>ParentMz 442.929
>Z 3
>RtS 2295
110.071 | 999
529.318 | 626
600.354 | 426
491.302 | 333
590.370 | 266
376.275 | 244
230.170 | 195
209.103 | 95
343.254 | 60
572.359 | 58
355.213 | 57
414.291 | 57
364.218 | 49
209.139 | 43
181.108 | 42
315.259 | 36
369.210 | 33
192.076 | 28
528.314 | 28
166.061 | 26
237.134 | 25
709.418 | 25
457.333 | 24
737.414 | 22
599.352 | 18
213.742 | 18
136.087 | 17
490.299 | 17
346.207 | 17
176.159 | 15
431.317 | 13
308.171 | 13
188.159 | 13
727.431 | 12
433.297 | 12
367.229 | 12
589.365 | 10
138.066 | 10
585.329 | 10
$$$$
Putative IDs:
* [TMT6plex]-IADAHVDK[TMT6plex] (prob. 99%)
Chemical formula: C53[13C]8H101N13[15N]2O17 | Monoisotopic mass: 1325.7709 Da | Share of listed intensity explained: 93% | Cleavages seen: 7 of 7 | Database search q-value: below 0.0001
Identified fragments:
ion	m/z
y1	376.275
y2	491.302
y3	590.370
y4	727.431
y4^2	364.218
b1	343.254
b2	414.291
b3	529.318
b4	600.354
b5	737.414
b5^2	369.210
y3-H2O	572.359
y4-H2O	709.418
y4-H2O^2	355.213
a1	315.259
AH-CO internal	181.108
AH internal	209.103
HV-CO internal	209.139
HV internal	237.134
AHV internal	308.171
imm. H	110.071
tag ion	230.170

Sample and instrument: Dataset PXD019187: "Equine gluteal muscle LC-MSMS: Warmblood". The material is from Equus caballus. Conditions of this sample: strain: Warmblood; material: gluteus medius muscle; mixed groups: myofibrillar myopathy and control horses in one TMT10 set; extract: RIPA buffer protein extract, tryptic peptides. The proteins were cleaved with trypsin. Tandem mass spectra were obtained on Q Exactive HF.